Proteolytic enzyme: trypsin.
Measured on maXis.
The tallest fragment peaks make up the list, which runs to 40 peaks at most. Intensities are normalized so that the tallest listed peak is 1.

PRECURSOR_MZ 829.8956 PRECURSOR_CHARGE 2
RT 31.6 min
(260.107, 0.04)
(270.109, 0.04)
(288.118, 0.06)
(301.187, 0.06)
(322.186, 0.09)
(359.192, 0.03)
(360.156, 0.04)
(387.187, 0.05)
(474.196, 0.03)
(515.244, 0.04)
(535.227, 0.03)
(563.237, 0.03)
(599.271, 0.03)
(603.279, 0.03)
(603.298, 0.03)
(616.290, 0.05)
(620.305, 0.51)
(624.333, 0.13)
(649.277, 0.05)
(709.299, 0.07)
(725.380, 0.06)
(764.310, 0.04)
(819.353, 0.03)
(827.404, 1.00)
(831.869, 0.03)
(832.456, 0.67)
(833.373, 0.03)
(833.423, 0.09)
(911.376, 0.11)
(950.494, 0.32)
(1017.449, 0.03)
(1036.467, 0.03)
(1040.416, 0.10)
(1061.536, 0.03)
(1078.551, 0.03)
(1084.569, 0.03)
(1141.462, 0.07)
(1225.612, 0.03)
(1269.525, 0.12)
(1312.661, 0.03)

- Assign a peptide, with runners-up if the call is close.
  {"MQSSFQPGATPPEPGK": "99%"}

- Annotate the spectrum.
  950.494  y10
624.333  y6
709.299  b6
301.187  y3
725.380  y7
260.107  b2
1312.661  y13
1078.551  y11
1017.449  b10-H2O
1061.536  y11-NH3
1225.612  y12
563.237  b5-H2O
Probably co-isolated: GTEVQTEFDSEEER (2+, m/z 828.36): b3 288.118, b4 387.187, b5 515.244, b6 616.290, y5 649.277, y6 764.310, y7 911.376, y8 1040.416, y9 1141.462, y10 1269.525